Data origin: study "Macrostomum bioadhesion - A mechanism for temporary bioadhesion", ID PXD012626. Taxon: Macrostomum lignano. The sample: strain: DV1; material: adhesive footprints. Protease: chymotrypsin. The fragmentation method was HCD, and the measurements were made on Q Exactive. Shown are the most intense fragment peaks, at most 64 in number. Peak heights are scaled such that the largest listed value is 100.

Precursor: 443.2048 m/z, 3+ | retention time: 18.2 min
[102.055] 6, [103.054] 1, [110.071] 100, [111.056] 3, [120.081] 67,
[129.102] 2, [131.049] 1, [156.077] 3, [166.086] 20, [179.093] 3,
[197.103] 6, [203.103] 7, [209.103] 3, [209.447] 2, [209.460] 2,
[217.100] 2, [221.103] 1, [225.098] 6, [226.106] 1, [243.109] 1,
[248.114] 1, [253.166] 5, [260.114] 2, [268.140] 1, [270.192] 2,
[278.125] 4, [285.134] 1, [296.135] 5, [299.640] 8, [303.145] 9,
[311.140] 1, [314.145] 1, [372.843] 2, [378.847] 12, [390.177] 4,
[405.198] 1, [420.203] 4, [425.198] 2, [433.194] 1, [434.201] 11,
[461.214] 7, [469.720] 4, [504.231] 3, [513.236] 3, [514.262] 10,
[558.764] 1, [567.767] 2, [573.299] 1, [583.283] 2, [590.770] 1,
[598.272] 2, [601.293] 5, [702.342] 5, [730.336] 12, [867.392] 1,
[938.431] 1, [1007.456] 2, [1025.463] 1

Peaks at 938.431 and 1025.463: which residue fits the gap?
A residue mass of 87.032, that of serine (S), matches the observed gap of 87.032.

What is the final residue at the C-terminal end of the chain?
Phenylalanine [F].

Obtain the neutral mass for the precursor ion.
1326.593 Da; that is (m/z − 1.00728) times 3.

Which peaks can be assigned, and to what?
166.09: y1
303.15: y2
390.18: y3
461.21: y4
598.27: y5
299.64: y5(2+)
270.19: b2
514.26: b4
601.29: b5
730.34: b6
867.39: b7
434.20: b7(2+)
938.43: b8
469.72: b8(2+)
1025.46: b9
513.24: b9(2+)
285.13: y2-18
253.17: b2-17
583.28: b5-18
425.20: b7-18(2+)
1007.46: b9-18
504.23: b9-18(2+)
573.30: a5
702.34: a6
197.10: SH-28 internal
209.10: HA internal
225.10: SH internal
278.13: HAS-18 internal
296.14: HAS internal
433.19: HASH internal
102.06: immonium E
110.07: immonium H
120.08: immonium F

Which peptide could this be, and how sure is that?
IREDSEHASHF, 99%

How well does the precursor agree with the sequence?
Error -2.0 ppm vs. calculated m/z 443.2057.